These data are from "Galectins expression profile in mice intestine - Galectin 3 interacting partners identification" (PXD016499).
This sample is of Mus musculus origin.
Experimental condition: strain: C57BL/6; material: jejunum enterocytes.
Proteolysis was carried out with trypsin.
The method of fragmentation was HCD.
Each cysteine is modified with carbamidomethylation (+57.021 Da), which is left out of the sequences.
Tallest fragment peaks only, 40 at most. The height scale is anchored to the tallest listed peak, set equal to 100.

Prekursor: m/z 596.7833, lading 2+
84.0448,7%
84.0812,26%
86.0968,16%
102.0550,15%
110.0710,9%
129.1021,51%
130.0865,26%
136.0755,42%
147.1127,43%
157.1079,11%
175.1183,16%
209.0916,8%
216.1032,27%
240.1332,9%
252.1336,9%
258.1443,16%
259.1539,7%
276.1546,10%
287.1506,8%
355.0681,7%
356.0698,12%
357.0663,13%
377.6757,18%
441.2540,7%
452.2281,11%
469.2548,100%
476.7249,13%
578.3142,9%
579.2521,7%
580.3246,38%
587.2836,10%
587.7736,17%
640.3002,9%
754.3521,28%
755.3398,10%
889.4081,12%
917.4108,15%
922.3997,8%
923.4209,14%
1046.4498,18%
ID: (+26.02)-VDRNENYEK (likely)
Peaks accounted for:
84.0448,7% immonium E-H2O
84.0812,26% immonium K-NH3
86.0968,16% unknown
102.0550,15% immonium E
110.0710,9% unknown
129.1021,51% y1-H2O
130.0865,26% y1-NH3
136.0755,42% immonium Y
147.1127,43% y1
157.1079,11% unknown
175.1183,16% unknown
209.0916,8% unknown
216.1032,27% unknown
240.1332,9% unknown
252.1336,9% unknown
258.1443,16% y2-H2O
259.1539,7% unknown
276.1546,10% y2
287.1506,8% unknown
355.0681,7% unknown
356.0698,12% unknown
357.0663,13% unknown
377.6757,18% b6++
441.2540,7% unknown
452.2281,11% unknown
469.2548,100% unknown
476.7249,13% y7++
578.3142,9% unknown
579.2521,7% unknown
580.3246,38% unknown
587.2836,10% unknown
587.7736,17% parent-H2O++
640.3002,9% b5
754.3521,28% b6
755.3398,10% unknown
889.4081,12% a7
917.4108,15% b7
922.3997,8% unknown
923.4209,14% unknown
1046.4498,18% b8